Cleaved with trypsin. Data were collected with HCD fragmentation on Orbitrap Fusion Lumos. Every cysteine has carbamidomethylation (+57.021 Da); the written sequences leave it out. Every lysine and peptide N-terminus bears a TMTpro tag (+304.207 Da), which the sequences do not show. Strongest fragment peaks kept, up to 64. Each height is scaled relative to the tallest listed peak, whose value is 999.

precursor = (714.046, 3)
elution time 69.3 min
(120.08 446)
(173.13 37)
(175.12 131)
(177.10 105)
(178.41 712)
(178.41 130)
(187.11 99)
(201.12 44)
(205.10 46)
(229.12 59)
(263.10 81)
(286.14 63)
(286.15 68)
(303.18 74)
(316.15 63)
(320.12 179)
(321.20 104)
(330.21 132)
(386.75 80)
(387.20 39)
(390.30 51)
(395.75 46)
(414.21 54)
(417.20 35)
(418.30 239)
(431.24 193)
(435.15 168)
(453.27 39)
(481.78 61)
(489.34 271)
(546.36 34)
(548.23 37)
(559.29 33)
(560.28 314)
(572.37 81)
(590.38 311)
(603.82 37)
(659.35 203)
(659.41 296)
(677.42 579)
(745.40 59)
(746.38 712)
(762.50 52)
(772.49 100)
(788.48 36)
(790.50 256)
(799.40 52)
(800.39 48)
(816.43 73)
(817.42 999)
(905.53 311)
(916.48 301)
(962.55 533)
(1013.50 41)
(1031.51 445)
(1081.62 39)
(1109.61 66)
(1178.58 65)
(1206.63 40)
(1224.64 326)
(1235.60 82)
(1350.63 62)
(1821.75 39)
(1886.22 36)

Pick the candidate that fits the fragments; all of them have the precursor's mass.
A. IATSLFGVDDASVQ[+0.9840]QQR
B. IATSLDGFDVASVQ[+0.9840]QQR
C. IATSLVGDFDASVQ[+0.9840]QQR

B fits best.

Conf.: firm, 98%
Peak labels: 175.12: y1+, 303.18: y2+, 431.24: y3+, 560.28: y4+, 659.35: y5+, 746.38: y6+, 817.42: y7+, 916.48: y8+, 1031.51: y9+, 1178.58: y10+, 1235.60: y11+, 1350.63: y12+, 418.30: b1+, 489.34: b2+, 590.38: b3+, 677.42: b4+, 790.50: b5+, 905.53: b6+, 962.55: b7+, 1109.61: b8+, 1224.64: b9+, 286.15: y2-NH3+, 414.21: y3-NH3+, 799.40: y7-H2O+, 800.39: y7-NH3+, 1013.50: y9-H2O+, 572.37: b3-H2O+, 659.41: b4-H2O+, 772.49: b5-H2O+, 1206.63: b9-H2O+, 390.30: a1+, 762.50: a5+, 1081.62: a8+, 173.13: SL-CO internal, 177.10: GF-CO internal, 187.11: SV internal, 201.12: SL internal, 205.10: GF internal, 229.12: LD internal, 263.10: FD internal, 286.14: LDG internal, 316.15: SLD internal, 320.12: DGF internal, 417.20: TSLD internal, 435.15: DGFD internal, 120.08: immonium F